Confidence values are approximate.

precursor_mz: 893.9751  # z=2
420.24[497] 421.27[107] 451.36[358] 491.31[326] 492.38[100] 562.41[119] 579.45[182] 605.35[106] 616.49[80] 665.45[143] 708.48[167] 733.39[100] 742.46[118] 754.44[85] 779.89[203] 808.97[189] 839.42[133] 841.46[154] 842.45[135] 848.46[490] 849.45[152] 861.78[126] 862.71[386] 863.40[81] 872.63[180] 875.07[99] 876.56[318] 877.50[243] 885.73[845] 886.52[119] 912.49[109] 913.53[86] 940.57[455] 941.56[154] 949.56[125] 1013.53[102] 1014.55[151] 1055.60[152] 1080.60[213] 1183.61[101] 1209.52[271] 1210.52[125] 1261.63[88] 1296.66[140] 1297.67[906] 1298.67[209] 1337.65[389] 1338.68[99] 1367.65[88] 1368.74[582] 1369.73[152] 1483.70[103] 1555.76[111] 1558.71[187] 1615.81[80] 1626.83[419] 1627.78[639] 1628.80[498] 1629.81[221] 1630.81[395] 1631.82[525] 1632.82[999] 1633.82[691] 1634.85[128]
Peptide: [TMTpro]-DAPWTASSSEK[TMTpro]
Posterior probability: 90%
Mods: a TMTpro tag on the N-terminus and a TMTpro tag on K11; Precursor mass error: -2.1 ppm; Intensity explained: 14%; Cleavages seen: 7 of 10; From protein: Vigilin (HDLBP, Q00341); Organism: Homo sapiens; Measured neutral mass: 1785.936 Da; Order taken from the database: P3-W4, S8-E10
Peak labels: 451.36: y1 +K[TMTpro] | 754.44: y4 +SSE | 841.46: y5 +S | 912.49: y6 +A | 1013.53: y7 +T | 1296.66: y9 +PW | 1367.65: y10 +A | 420.24: b1 +[TMTpro]-D | 491.31: b2 +A | 562.41: y2-H2O | 421.27: b1 iso1 | 492.38: b2 iso1

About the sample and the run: The sample originates from Homo sapiens. HEK293T cells were subjected to Torin1 treatment or withdrawal of single amino acids, and newly synthesized proteins were labelled with azidohomoalanine, enriched on streptavidin and quantified by TMTpro 16plex. Protease for the digest: trypsin. Spectra were recorded on Orbitrap Fusion Lumos using CID fragmentation. Low-resolution MS/MS; allow 0.5 m/z on fragment masses.